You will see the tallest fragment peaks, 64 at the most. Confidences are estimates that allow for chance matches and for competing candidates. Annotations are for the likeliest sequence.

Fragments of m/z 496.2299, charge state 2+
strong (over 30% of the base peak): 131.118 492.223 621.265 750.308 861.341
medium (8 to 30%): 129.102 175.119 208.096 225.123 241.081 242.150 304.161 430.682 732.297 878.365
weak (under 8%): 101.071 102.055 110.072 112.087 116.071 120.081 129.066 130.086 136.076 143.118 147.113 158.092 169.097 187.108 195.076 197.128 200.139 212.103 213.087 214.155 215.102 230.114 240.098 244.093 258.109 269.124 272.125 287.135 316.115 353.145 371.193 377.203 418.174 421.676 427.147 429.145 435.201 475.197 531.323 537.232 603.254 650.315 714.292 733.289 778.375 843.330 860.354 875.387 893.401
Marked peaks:
ion	m/z
y1	175.12
y2	304.16
y3	435.20
y4	492.22
y5	621.27
y6	750.31
y7	878.37
b2	242.15
b3	371.19
y1-NH3	158.09
y2-NH3	287.14
y3-NH3	418.17
y4-NH3	475.20
y5-H2O	603.25
y6-H2O	732.30
y7-H2O	860.35
y7-NH3	861.34
y7-H2O^2+	430.68
b2-NH3	225.12
a2	214.16
internal-QE-CO	230.11
internal-QE-H2O	240.10
internal-QE	258.11
internal-EEG	316.12
imm. Q	101.07
imm. E	102.06
imm. R-NH3	112.09
Candidates, best first:
#1 LQEEGMER - very high
Bonds covered: 7 of 7
Protein's organism: Homo sapiens
Precursor neutral mass: 990.445 Da

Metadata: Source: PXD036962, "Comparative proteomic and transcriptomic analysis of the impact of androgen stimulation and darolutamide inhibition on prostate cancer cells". Material from Homo sapiens was analysed. Conditions of this sample: strain: VCaP; material: prostate cancer cell line. Digestion: trypsin. Measured on Q Exactive Plus (HCD).